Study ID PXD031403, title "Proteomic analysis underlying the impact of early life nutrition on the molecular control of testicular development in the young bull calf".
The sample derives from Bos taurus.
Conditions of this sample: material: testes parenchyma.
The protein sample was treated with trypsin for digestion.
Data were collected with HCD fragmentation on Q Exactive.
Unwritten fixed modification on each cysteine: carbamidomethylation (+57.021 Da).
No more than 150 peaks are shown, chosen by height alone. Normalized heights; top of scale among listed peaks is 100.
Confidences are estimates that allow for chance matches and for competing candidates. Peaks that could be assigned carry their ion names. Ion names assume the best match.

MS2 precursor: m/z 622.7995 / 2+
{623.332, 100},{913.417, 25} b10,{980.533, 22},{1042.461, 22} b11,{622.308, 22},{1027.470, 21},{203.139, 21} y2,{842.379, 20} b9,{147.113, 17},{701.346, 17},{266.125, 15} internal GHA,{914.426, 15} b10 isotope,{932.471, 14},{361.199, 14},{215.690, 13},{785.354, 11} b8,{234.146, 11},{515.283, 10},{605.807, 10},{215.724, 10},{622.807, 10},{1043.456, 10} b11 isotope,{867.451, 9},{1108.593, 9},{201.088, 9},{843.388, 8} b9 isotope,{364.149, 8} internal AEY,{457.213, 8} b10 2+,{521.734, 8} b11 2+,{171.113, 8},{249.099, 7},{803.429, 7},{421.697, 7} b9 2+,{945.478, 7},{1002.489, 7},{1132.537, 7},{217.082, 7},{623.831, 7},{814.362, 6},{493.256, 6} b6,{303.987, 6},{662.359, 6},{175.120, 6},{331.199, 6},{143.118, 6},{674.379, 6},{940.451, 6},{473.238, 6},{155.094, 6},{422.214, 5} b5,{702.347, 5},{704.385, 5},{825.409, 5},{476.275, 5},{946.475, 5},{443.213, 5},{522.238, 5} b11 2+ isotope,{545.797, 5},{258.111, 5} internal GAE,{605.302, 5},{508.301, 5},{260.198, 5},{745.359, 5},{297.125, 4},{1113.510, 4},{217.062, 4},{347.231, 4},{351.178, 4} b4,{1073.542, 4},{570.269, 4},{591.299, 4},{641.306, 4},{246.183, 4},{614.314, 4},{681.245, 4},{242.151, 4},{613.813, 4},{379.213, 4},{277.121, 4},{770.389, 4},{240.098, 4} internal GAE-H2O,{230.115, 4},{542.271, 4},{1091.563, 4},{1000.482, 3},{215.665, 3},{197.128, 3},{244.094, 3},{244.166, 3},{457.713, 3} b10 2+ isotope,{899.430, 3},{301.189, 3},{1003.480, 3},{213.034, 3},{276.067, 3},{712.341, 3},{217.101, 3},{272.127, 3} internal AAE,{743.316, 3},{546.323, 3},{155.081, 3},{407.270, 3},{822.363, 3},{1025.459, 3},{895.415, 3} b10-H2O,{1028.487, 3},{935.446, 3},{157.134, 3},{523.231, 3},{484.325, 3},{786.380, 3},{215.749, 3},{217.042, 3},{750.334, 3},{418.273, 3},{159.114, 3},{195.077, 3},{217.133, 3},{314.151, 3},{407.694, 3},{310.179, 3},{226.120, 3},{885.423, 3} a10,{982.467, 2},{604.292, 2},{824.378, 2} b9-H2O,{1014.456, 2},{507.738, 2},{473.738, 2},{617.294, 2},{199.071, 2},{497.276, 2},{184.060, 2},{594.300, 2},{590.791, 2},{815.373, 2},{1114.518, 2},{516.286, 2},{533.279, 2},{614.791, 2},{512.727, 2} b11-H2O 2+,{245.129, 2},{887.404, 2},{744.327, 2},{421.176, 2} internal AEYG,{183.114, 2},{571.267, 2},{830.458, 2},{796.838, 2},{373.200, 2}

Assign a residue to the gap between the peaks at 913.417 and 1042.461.
A residue mass of 129.043, that of glutamate (E), matches the observed gap of 129.044.

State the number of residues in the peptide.
A total of 13 residues.

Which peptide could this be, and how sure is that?
VGGHAAEYGAEAL
ID confidence: 0.99

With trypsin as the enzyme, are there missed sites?
None present.

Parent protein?
Hemoglobin subunit alpha (HBA, P01966), residues 18 to 30; the same sequence is also encoded elsewhere (other genes: 1).

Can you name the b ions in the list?
b4, b5, b6, b8, b9, b10 and b11.

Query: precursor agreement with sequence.
The calculated m/z is 622.7989, so the error is +0.9 ppm.